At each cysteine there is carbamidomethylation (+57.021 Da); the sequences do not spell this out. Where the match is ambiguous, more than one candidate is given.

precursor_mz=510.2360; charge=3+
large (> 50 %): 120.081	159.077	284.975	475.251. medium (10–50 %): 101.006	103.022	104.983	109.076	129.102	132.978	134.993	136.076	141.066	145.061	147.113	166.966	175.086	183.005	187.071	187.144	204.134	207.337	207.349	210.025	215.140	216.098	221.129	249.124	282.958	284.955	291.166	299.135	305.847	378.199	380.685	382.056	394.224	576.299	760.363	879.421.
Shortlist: {"DASGATFTW(+15.99)TPSSGK": "75%", "something unlisted": "25%"}
What each peak is:
159.077  a2
475.251  y5
120.081  F immonium
187.071  b2
129.102  y1-H2O
576.299  y6
291.166  y3
760.363  y7-H2O
378.199  y4
221.129  internal TF-CO
145.061  internal SG
204.134  y2
380.685  y7-H2O(2+)
216.098  internal ASG
879.421  y8
249.124  internal TF
147.113  y1

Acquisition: The sample derives from Homo sapiens. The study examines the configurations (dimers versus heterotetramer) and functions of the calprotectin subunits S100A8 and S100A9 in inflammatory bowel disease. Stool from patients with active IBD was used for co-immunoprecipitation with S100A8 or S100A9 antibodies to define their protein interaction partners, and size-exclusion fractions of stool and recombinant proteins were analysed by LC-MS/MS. The digest was prepared with trypsin. Fragmentation was carried out by HCD, with Orbitrap Eclipse as the instrument.